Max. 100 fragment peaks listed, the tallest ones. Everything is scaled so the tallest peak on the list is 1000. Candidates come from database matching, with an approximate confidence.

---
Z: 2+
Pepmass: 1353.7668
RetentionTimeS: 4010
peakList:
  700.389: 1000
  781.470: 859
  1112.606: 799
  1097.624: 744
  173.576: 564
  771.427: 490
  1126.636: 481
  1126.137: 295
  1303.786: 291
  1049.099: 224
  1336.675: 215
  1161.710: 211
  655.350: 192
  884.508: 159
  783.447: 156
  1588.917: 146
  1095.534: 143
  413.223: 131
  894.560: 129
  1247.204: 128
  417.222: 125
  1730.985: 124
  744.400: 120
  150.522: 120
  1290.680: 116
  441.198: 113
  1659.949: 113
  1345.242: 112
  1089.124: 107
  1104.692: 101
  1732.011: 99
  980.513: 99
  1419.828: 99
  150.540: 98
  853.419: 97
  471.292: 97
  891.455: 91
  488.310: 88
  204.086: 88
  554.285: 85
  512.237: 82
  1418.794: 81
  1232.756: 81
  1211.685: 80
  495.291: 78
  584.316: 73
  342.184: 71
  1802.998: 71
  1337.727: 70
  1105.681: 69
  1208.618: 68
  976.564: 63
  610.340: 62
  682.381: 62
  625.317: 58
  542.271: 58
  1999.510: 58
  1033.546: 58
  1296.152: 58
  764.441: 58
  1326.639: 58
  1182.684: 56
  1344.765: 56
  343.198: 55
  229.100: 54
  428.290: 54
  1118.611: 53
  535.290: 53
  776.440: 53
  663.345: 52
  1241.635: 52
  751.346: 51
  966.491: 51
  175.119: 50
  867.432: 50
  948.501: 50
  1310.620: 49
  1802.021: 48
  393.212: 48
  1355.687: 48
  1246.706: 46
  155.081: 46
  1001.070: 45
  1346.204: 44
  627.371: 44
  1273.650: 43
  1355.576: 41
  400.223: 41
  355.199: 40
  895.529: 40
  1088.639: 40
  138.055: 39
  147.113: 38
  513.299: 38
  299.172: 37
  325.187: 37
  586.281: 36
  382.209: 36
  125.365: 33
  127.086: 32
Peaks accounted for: {"147.113": "y1 +K", "471.292": "y4 +PQV", "781.470": "y7 +PGR", "894.560": "y8 +L", "1104.692": "y10 +PL", "1161.710": "y11 +G", "1232.756": "y12 +A", "1303.786": "y13 +A", "1418.794": "y14 +D", "1588.917": "y16 +GL", "1659.949": "y17 +A", "1730.985": "y18 +A", "1802.021": "y19 +A", "1049.099": "y22++ +PPT", "1097.624": "y23++ +P", "1126.137": "y24++ +G", "1182.684": "y25++ +L", "1246.706": "y27++ +AG", "343.198": "b4", "513.299": "b6 +LG", "976.564": "b11", "1118.611": "b13 +AA", "764.441": "y7-NH3", "1089.124": "y23-NH3++", "325.187": "b4-H2O", "495.291": "b6-H2O", "1344.765": "prec-H2O++", "1345.242": "prec-NH3++", "299.172": "AGLG internal", "393.212": "PPPT internal", "535.290": "PPPTAA internal", "1126.636": "y24++ 13C", "1247.204": "y27++ 13C"}
Sequences that fit:
1. LTAGLGPPPTAAAGLDAAGPLLPGRPQVK	confident
Modifications: none; Molecular formula: C122H204N34O35; Calculated monoisotopic mass: 2705.5228 Da; Error: -1.4 ppm; Intensity explained: 40%; Source protein: Carboxypeptidase D (Cpd, O89001); Species: Mus musculus; Observed mass: 2705.519 Da

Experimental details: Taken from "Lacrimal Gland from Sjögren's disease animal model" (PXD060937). Sample organism: Mus musculus. The study compares the lacrimal gland proteome of a mouse model of Sjögren's disease and aqueous-deficient dry eye with wild-type control mice. Lacrimal glands from 38-week-old male NOD-derived NOR/LtJ mice and age- and sex-matched BALB/c controls were analysed by label-free quantitative proteomics. Sample details: material: lacrimal gland; strain: BALB/c; health: healthy control; time: 38 weeks of age; extract: urea lysate, S-Trap tryptic digest. Enzyme: trypsin. The spectra come from Orbitrap Fusion ETD, and fragmentation was by HCD.